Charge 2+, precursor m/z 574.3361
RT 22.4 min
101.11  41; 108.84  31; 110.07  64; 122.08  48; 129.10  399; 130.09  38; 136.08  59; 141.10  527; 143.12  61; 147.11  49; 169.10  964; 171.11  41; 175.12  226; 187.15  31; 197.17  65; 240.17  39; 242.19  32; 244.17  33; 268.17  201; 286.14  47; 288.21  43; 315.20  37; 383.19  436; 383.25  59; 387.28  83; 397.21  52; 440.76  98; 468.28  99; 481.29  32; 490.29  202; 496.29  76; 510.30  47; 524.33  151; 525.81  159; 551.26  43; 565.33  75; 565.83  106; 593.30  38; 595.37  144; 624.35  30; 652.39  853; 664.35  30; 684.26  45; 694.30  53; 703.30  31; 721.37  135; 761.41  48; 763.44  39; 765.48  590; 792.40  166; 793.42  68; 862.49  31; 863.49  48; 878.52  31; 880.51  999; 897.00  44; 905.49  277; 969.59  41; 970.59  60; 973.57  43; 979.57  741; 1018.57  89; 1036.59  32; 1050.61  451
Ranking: {"PAVDLGAHVIR": "very strong"}
Mods: none; Monoisotopic mass: 1146.6509 Da; Error: +5.8 ppm; Bonds covered: 10 of 10; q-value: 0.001; From protein: Acetyl-CoA acetyltransferase (DEACI_1115, A0A8S0WEZ2); Position in protein: 25-35; Taxon: Acididesulfobacillus acetoxydans; Neutral mass: 1146.658 Da; Cleavage: one end was not made by the enzyme; Stretches of unproven order: none
Matched peaks:
y1 175.12
y2 288.21
y3 387.28
y4 524.33
y5 595.37
y6 652.39
y7 765.48
y7^2 383.25
y8 880.51
y8^2 440.76
y9 979.57
y9^2 490.29
y10 1050.61
y10^2 525.81
b2 169.10
b3 268.17
b4 383.19
b7 624.35
b8 761.41
y8-H2O 862.49
y9-H2O^2 481.29
a2 141.10
a3 240.17
p-H2O^2 565.33
internal AV-CO 143.12
internal AV 171.11
internal AVD 286.14
imm(H) 110.07
p-H2O^2 13C 565.83

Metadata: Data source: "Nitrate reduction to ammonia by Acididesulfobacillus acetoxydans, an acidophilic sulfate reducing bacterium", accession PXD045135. Species: Acididesulfobacillus acetoxydans. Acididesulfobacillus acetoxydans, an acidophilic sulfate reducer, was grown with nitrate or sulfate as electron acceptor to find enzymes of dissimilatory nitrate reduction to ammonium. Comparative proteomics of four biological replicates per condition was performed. The sample: strain: DSM 29876; material: cells; medium: anoxic basal medium with glycerol and yeast extract; time: mid-exponential phase; treatment: nitrate as electron acceptor (20 mM nitrate). Proteins were cut into peptides with trypsin. Mass spectrometer: Orbitrap Exploris 480. Fragmentation method: HCD.